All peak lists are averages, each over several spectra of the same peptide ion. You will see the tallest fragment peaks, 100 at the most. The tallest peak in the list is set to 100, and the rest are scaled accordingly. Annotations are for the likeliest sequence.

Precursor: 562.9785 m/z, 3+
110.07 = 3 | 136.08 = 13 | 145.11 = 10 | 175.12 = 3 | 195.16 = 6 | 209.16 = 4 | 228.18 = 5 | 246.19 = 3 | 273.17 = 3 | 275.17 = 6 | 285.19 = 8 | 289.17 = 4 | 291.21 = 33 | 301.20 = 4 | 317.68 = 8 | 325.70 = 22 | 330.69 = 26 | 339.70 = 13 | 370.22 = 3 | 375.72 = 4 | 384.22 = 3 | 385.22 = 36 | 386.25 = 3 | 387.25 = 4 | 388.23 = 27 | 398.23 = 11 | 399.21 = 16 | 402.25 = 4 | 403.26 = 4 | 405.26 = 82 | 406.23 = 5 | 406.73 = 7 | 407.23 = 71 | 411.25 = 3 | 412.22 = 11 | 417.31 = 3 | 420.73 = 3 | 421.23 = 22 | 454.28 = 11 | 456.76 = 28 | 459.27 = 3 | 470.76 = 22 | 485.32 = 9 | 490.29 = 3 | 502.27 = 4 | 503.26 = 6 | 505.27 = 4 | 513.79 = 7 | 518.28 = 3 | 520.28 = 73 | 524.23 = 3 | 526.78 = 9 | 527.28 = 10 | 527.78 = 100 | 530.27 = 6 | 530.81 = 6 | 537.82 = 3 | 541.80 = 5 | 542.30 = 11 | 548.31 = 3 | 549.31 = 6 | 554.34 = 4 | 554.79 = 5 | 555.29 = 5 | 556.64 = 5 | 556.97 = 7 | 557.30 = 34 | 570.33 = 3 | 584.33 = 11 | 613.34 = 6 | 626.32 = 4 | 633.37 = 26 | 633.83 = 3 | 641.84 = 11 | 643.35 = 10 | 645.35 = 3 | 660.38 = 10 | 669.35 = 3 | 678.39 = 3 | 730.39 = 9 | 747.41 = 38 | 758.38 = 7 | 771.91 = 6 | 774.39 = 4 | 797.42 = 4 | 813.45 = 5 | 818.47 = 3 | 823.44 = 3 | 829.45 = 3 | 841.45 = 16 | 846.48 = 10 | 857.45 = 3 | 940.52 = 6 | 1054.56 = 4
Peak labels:
mz,ion
291.21,y1
405.26,y2
520.28,y3
633.37,y4
747.41,y5
846.48,y6
505.27,y7^2
417.31,b1
209.16,b1^2
289.17,b2^2
678.39,b3
339.70,b3^2
841.45,b4
421.23,b4^2
940.52,b5
470.76,b5^2
1054.56,b6
527.78,b6^2
584.33,b7^2
641.84,b8^2
387.25,y2-18
388.23,y2-17
502.27,y3-18
503.26,y3-17
730.39,y5-17
829.45,y6-17
660.38,b3-18
330.69,b3-18^2
823.44,b4-18
412.22,b4-18^2
813.45,a4
556.97,parent-18^3
557.30,parent-17^3
136.08,immonium Y
145.11,tag ion
Call: (itraq4)-K(itraq4)C(cam)TYVNIDNK(itraq4), probability 0.99
Modifications: an iTRAQ 4-plex tag on the N-terminus, an iTRAQ 4-plex tag on K1, carbamidomethylation on C2 and an iTRAQ 4-plex tag on K10
Formula: C65[13C]9H123N18[15N]3O21S
Calculated mass: 1685.9136 Da
Explained intensity: 59%
Bonds covered: 9 of 9

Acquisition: Sample organism: Plasmodium falciparum. Fragmentation | HCD.